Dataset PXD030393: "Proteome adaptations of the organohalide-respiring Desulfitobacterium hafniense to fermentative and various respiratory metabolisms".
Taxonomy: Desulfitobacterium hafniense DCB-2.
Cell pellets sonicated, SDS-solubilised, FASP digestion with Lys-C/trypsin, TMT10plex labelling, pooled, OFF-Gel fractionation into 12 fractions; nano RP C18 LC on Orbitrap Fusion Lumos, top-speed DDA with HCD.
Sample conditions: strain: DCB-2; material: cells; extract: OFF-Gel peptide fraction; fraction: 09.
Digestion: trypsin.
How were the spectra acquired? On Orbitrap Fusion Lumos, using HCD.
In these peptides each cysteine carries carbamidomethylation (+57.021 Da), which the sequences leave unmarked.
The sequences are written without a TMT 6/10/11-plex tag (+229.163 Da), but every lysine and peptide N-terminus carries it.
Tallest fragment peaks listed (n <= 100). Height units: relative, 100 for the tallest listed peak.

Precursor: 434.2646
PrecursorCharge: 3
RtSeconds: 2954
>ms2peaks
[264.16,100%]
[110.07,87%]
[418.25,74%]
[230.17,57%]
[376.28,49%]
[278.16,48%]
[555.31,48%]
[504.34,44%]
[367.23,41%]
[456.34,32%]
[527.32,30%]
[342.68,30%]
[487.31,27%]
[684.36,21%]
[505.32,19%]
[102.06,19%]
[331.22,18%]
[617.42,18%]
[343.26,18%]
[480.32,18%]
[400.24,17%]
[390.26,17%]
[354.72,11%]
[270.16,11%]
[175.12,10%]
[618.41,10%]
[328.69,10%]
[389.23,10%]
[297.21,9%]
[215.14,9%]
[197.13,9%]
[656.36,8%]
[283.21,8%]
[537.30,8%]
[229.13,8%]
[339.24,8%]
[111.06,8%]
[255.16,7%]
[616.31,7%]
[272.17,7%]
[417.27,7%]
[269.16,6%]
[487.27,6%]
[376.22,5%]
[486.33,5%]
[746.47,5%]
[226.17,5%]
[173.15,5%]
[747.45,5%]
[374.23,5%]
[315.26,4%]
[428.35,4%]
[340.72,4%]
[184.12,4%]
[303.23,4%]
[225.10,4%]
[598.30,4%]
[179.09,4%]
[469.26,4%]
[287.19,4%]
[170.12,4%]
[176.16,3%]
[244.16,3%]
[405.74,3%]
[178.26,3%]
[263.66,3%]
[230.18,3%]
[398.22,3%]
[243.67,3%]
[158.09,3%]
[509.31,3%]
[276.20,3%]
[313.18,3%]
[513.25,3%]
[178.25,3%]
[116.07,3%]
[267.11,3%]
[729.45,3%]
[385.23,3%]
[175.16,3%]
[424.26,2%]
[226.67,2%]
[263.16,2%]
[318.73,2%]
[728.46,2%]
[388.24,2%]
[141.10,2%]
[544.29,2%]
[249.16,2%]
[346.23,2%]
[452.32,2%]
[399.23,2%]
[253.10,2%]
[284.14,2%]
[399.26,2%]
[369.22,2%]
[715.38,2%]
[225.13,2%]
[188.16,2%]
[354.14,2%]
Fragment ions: y1 376.28 | y2 504.34 | y3 617.42 | y4 746.47 | b1 331.22 | b2 418.25 | b3 555.31 | b3++ 278.16 | b4 684.36 | b4++ 342.68 | b5++ 399.23 | y2-H2O 486.33 | y2-NH3 487.31 | y2-NH3++ 244.16 | y4-H2O 728.46 | y4-NH3 729.45 | b2-H2O 400.24 | b3-H2O 537.30 | b3-H2O++ 269.16 | a1 303.23 | a2 390.26 | a3 527.32 | a4 656.36 | SH internal 225.10 | HE internal 267.11 | SHE internal 354.14 | E immonium 102.06 | H immonium 110.07 | whole tag 230.17
Best hit: TSHEIQK - 99%
Formula: C51[13C]8H99N13[15N]2O17
Monoisotopic mass: 1299.7552 Da
Precursor error: +12.8 ppm
Matched intensity: 55%
Cleavages seen: 6 of 6
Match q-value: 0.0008
Protein match: Pyruvate:ferredoxin oxidoreductase (Dhaf_0054, B8FY18)
Location: 175-181